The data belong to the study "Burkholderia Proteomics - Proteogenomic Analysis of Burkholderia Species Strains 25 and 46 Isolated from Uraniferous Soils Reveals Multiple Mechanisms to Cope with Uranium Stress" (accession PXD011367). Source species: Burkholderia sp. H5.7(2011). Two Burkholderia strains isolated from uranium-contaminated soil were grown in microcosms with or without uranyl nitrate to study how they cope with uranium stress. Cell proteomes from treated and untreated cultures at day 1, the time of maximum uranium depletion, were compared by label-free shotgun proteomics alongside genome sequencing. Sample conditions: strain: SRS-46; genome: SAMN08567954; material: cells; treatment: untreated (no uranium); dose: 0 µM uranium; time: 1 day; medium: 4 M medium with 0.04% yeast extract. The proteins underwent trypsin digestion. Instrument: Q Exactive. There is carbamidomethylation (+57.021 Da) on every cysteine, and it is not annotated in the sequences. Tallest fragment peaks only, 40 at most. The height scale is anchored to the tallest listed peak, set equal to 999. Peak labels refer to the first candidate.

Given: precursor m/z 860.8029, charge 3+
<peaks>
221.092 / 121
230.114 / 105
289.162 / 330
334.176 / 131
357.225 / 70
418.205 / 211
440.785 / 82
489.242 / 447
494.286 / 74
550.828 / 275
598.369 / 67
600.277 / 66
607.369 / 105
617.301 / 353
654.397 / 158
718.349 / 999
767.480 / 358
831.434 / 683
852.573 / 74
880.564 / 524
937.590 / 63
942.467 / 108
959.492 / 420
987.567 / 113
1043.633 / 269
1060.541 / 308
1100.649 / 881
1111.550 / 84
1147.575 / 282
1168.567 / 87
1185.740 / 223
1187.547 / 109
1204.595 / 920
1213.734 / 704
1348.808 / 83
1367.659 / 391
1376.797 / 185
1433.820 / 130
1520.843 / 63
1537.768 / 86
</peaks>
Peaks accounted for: 289.162 (y2 +NR), 718.349 (y6), 831.434 (y7 +L), 959.492 (y8 +Q), 1060.541 (y9 +T), 1147.575 (y10 +S), 1204.595 (y11 +G), 1367.659 (y12 +Y), 1537.768 (y14 +GL), 357.225 (b3 +ISR), 654.397 (b6 +PTV), 767.480 (b7 +L), 880.564 (b8 +L), 440.785 (b8++), 1043.633 (b9 +Y), 1100.649 (b10 +G), 550.828 (b10++), 1213.734 (b11 +L), 607.369 (b11++), 1376.797 (b12 +Y), 1433.820 (b13 +G), 1520.843 (b14 +S), 942.467 (y8-NH3), 598.369 (b11-H2O++), 852.573 (a8), 1185.740 (a11), 1348.808 (a12), 221.092 (internal YG), 230.114 (internal TQ), 334.176 (internal LYG)
Suggested sequence: ISRPTVLLYGLYGSTQLSRADNR
Confidence: firm, 99%
Modifications: none
Formula: C113H186N34O35
Calculated mass: 2579.3820 Da
Explained intensity: 85%
From protein: Uncharacterized protein (WI38_02900, A0A102LMR6)
Protein positions: 357-379
Measured neutral mass: 2579.387 Da
Residues whose order the peaks leave open: I1-R3, P4-V6, S18-D21, N22-R23